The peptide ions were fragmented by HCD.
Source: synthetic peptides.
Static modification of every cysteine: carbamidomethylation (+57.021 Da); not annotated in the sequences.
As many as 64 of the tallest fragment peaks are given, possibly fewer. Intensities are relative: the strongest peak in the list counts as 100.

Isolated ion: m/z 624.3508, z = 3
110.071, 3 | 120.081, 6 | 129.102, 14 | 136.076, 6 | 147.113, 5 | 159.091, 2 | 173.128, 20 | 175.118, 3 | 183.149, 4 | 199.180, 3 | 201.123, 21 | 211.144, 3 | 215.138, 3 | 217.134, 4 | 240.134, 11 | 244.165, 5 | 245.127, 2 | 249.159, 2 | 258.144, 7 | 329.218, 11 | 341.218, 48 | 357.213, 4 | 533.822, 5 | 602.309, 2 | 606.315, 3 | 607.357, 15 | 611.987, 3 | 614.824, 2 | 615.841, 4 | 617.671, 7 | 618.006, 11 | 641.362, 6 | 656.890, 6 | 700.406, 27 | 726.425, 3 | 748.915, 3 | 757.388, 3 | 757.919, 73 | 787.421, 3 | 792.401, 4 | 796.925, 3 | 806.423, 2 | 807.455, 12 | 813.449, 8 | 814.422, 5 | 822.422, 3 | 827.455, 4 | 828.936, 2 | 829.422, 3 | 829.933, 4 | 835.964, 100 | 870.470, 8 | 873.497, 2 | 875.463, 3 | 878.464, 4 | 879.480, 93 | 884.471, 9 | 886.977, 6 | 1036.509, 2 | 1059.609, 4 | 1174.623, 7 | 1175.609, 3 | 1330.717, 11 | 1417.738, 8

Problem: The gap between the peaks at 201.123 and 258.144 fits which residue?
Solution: Gap of 57.021 observed, consistent with residue mass 57.021 for glycine (G).

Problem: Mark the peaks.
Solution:
147.113  y1
244.165  y2
341.218  y3
641.362  y6
533.822  y10++
607.357  y11++
656.890  y12++
700.406  y13++
757.919  y14++
807.455  y15++
835.964  y16++
879.480  y17++
201.123  b2
258.144  b3
357.213  b4
615.841  b12++
129.102  y1-H2O
748.915  y14-H2O++
827.455  y16-NH3++
870.470  y17-H2O++
240.134  b3-H2O
173.128  a2
329.218  a4
215.138  internal IT
120.081  imm(F)

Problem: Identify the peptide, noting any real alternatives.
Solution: LSGVDSVFGRVITAQPPK [confident]

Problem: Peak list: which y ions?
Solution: y1, y2, y3, y6, y10, y11, y12, y13, y14, y15, y16 and y17.

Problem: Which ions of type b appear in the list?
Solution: b2, b3, b4 and b12.